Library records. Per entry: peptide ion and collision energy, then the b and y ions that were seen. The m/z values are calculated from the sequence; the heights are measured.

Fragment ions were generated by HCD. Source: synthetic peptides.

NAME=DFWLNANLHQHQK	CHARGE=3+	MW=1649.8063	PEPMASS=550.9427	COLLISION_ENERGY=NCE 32
Peak m/z   norm. int. label
147.11     15         y_1
263.10     19         b_2
275.17     10         y_2
339.18     2          y_5^2
412.23     15         y_3
449.18     12         b_3
452.74     7          y_7^2
488.26     14         y_8^2
540.29     10         y_4
545.28     76         y_9^2
601.82     100        y_10^2
677.35     27         y_5
694.86     71         y_11^2
768.40     3          y_12^2
790.43     8          y_6
904.47     14         y_7
975.51     12         y_8
1089.55    17         y_9
1202.64    3          y_10

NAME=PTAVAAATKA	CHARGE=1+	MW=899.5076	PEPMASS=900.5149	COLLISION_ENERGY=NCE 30
Peak m/z   norm. int. label
199.11     15         b_2
218.15     10         y_2
270.14     47         b_3
319.20     13         y_3
369.21     68         b_4
390.23     20         y_4
440.25     74         b_5
461.27     42         y_5
511.29     100        b_6
532.31     37         y_6
582.32     82         b_7
631.38     12         y_7
683.37     45         b_8
702.41     13         y_8
811.47     26         b_9

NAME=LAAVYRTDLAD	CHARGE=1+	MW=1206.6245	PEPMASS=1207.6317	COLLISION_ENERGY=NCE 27
Peak m/z   norm. int. label
518.30     4          b_5
674.40     14         b_6
690.34     3          y_6
775.45     6          b_7
890.47     100        b_8
952.47     3          y_8
1003.56    18         b_9
1023.51    6          y_9
1074.59    74         b_10

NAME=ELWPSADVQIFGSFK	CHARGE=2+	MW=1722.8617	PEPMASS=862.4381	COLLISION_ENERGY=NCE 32
Peak m/z   norm. int. label
147.11     1          y_1
243.13     12         b_2
294.18     3          y_2
381.21     2          y_3
429.21     6          b_3
438.23     10         y_4
585.30     19         y_5
648.34     32         y_12^2
698.39     15         y_6
741.37     14         y_13^2
826.45     16         y_7
925.51     13         y_8
1040.54    14         y_9
1111.58    17         y_10
1198.61    27         y_11
1295.66    100        y_12

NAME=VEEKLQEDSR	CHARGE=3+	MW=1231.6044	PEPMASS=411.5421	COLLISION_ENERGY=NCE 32
Peak m/z   norm. int. label
175.12     7          y_1
229.12     9          b_2
262.15     100        y_2
377.18     14         y_3
438.23     21         y_7^2
502.75     6          y_8^2
506.22     24         y_4
567.28     5          y_9^2
634.28     47         y_5
747.36     48         y_6
875.46     6          y_7

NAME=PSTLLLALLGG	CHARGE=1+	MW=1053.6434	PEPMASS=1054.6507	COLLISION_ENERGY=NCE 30
Peak m/z   norm. int. label
286.14     24         b_3
399.22     55         b_4
512.31     73         b_5
625.39     52         b_6
696.43     100        b_7
809.51     61         b_8
922.60     13         b_9